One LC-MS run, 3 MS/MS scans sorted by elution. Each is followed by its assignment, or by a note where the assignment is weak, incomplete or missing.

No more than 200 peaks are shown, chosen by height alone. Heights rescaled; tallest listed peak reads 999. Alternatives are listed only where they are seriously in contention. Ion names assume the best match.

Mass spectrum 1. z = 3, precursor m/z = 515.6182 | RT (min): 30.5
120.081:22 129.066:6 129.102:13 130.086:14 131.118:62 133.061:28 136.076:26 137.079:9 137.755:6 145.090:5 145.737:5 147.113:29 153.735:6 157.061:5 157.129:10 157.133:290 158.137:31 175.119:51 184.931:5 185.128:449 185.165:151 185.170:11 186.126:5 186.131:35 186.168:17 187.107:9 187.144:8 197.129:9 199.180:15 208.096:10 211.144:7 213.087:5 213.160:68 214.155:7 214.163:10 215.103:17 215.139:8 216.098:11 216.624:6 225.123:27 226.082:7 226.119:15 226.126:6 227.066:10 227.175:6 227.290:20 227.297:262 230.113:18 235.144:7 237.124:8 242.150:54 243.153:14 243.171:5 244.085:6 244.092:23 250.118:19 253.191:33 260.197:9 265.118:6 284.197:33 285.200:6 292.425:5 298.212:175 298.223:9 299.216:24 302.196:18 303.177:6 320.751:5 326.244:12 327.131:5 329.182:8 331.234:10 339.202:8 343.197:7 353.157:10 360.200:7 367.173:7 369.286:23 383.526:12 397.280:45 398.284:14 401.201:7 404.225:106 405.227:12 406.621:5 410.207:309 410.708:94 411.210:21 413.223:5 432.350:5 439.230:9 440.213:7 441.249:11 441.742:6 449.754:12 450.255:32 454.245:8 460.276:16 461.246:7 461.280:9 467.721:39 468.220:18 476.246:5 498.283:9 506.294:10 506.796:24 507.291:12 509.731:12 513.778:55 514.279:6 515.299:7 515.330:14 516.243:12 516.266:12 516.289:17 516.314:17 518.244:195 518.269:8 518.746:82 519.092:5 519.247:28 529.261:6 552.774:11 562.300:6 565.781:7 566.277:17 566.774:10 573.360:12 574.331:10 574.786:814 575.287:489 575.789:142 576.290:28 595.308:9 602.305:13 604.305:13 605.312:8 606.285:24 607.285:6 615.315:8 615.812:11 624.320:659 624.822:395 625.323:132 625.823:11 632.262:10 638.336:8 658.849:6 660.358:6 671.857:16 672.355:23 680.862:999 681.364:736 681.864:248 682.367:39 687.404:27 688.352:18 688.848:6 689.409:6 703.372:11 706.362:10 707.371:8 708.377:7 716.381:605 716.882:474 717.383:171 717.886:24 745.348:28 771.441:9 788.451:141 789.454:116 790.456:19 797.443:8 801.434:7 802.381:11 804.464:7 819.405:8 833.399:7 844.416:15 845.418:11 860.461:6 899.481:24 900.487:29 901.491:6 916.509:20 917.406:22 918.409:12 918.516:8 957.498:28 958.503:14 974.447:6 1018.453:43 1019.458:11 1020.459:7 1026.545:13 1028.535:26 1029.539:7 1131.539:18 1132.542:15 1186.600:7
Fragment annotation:
  175.119 y1
  303.177 y2
  404.225 y3
  606.285 y5
  819.405 y7
  410.207 y7^2+
  467.721 y8^2+
  518.244 y9^2+
  574.786 y10^2+
  624.320 y11^2+
  680.862 y12^2+
  454.245 y12^3+
  716.381 y13^2+
  185.128 b2
  298.212 b3
  397.280 b4
  802.381 y7-17
  401.201 y7-18^2+
  917.406 y8-17
  1018.453 y9-17
  509.731 y9-17^2+
  1131.539 y10-17
  565.781 y10-18^2+
  566.277 y10-17^2+
  615.315 y11-18^2+
  615.812 y11-17^2+
  671.857 y12-18^2+
  672.355 y12-17^2+
  157.133 a2
  369.286 a4
  185.165 internal LV-28
  187.144 internal IT-28
  197.129 internal IT-18
  213.160 internal LV
  215.139 internal IT
  230.113 internal TQ
  284.197 internal ALV
  326.244 internal LVI
  158.137 a2 isotope
  214.163 internal LV isotope
  285.200 internal ALV isotope
  299.216 b3 isotope
  398.284 b4 isotope
  405.227 y3 isotope
  410.708 y7^2+ isotope
  411.210 y7^2+ 2nd isotope
  468.220 y8^2+ isotope
  518.746 y9^2+ isotope
  519.247 y9^2+ 2nd isotope
  566.774 y10-17^2+ isotope
  575.287 y10^2+ isotope
  575.789 y10^2+ 2nd isotope
  576.290 y10^2+ 3rd isotope
  607.285 y5 isotope
  624.822 y11^2+ isotope
  625.323 y11^2+ 2nd isotope
  625.823 y11^2+ 3rd isotope
  681.364 y12^2+ isotope
  681.864 y12^2+ 2nd isotope
  682.367 y12^2+ 3rd isotope
  716.882 y13^2+ isotope
  717.383 y13^2+ 2nd isotope
  717.886 y13^2+ 3rd isotope
  918.409 y8-17 isotope
  1019.458 y9-17 isotope
  1020.459 y9-17 2nd isotope
  1132.542 y10-17 isotope
Assignment: IALVITDGRSDTQR
Est. probability: 99%
Protein match: Collagen alpha-1(VI) chain (COL6A1, P12109)

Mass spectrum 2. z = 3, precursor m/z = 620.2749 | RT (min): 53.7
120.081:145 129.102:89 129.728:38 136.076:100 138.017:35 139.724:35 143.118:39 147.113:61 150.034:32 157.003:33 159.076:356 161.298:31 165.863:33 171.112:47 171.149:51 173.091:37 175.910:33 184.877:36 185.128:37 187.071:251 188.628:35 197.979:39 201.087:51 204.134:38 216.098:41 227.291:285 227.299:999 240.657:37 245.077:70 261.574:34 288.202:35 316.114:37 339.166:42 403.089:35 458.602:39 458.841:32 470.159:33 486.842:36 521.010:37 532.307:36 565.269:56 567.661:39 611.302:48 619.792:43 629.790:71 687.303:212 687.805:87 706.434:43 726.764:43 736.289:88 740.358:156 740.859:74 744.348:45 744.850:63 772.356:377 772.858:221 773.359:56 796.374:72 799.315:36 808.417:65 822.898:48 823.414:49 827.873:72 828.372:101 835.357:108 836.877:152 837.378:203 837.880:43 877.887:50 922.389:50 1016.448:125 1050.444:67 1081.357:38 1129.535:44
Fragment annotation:
  288.202 y2
  1016.448 y8
  1129.535 y9
  565.269 y9^2+
  629.790 y10^2+
  687.303 y11^2+
  772.356 y13^2+
  836.877 y14^2+
  187.071 b2
  316.114 b3
  740.358 y13-64^2+
  827.873 y14-18^2+
  828.372 y14-17^2+
  159.076 a2
  687.805 y11^2+ isotope
  740.859 y13-64^2+ isotope
  772.858 y13^2+ isotope
  773.359 y13^2+ 2nd isotope
  837.378 y14^2+ isotope
  837.880 y14^2+ 2nd isotope
Assignment: DAEGLDEIDHAEM(ox)ELR
Est. probability: 90%
Protein match: Plasma membrane calcium-transporting ATPase 4 (ATP2B4, P23634)

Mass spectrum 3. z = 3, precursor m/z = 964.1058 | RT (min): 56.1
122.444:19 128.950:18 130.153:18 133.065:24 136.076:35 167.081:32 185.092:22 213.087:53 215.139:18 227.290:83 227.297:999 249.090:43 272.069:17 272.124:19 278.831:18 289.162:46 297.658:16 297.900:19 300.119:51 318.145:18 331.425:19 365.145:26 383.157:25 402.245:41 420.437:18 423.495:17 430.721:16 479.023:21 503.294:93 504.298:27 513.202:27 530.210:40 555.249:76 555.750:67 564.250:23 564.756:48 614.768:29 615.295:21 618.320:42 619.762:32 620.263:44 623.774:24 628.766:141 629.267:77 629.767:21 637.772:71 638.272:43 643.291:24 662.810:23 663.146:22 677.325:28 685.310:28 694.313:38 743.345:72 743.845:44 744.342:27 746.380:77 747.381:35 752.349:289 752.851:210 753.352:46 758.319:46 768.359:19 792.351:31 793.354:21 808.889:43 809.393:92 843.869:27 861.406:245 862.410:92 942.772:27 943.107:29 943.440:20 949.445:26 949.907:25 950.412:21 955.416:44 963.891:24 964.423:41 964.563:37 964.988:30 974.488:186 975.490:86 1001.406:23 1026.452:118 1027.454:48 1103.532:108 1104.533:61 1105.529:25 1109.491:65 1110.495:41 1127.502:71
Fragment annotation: no assignments
Assignment: unidentified

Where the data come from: Origin (species): Homo sapiens. Carotid endarterectomy specimens from symptomatic and asymptomatic patients were dissected into the maximally diseased plaque zone and adjacent marginal zones. Extracellular vesicles were isolated from each region and profiled by label-free proteomics alongside a subset of intact tissues. The aim is to see how the plaque vesicle proteome differs by symptom status and tissue region. Digest: trypsin. Measured on Orbitrap Exploris 480 (HCD).